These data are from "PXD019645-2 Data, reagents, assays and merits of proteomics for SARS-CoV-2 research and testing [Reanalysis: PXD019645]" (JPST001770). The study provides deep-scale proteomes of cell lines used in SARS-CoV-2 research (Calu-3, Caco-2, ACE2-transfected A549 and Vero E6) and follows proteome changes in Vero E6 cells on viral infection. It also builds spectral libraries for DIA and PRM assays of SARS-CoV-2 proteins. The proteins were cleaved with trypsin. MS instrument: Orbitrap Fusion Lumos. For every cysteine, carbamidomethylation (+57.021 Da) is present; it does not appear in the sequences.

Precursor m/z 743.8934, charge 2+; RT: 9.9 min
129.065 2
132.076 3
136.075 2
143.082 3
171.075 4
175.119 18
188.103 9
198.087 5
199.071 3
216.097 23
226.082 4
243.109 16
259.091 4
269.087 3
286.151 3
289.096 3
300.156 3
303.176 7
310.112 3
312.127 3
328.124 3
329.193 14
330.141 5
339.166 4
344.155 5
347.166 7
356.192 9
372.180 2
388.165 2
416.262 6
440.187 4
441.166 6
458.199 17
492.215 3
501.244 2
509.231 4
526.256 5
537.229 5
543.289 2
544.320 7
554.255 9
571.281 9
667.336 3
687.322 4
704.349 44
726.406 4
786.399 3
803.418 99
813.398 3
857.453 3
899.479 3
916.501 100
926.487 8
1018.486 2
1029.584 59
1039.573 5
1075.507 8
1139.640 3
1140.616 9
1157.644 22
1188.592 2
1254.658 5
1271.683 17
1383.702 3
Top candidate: NTNQLIVCQLQR [firm]
Monoisotopic mass: 1485.7722 Da
Matched intensity: 81%
Cleavages seen: 10 of 11
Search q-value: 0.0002
Measured neutral mass: 1485.772 Da
Order taken from the database: N1-T2
Annotation:
- 175.119: y1
- 188.103: a2
- 198.087: b2-H2O
- 199.071: b2-NH3
- 216.097: b2
- 243.109: int(NQ)
- 286.151: y2-NH3
- 289.096: int(CQ)
- 303.176: y2
- 312.127: b3-H2O
- 330.141: b3
- 344.155: int(TNQ)
- 356.192: int(NQL)
- 388.165: int(VCQ)
- 416.262: y3
- 440.187: b4-H2O
- 458.199: b4
- 501.244: int(IVCQ)
- 543.289: a5
- 544.320: y4
- 554.255: b5-NH3
- 571.281: b5
- 667.336: b6-NH3
- 687.322: y5-NH3
- 704.349: y5
- 786.399: y6-NH3
- 803.418: y6
- 899.479: y7-NH3
- 916.501: y7
- 1029.584: y8
- 1140.616: y9-NH3
- 1157.644: y9
- 1254.658: y10-NH3
- 1271.683: y10